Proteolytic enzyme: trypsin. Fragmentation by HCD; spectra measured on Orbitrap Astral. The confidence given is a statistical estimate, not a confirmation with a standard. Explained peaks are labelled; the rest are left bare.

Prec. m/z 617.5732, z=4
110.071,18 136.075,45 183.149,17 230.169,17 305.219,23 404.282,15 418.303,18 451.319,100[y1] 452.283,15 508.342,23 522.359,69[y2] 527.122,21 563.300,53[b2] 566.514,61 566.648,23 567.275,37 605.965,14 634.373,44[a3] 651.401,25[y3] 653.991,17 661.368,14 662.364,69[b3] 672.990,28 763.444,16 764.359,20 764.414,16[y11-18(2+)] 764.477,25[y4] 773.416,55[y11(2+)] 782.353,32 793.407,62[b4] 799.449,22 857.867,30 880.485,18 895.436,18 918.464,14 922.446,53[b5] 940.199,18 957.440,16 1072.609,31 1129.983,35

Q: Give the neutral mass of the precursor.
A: From (m/z − 1.00728) × 4 we get 2466.264 Da.

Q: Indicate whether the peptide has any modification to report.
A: Yes. Modification entry: a TMTpro tag on the N-terminus and a TMTpro tag on K16.

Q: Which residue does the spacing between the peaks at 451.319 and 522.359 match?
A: Observed 71.040, residue mass 71.037, matched to alanine (A).

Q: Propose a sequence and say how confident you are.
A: (tmtpro)-EEVMEPPLEEESLEAK(tmtpro) (confidence 99%)

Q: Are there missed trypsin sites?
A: None present.

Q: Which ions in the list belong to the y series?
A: y1, y2, y3, y4 and y11.

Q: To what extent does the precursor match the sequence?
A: Calc. m/z 617.5747, error -2.4 ppm.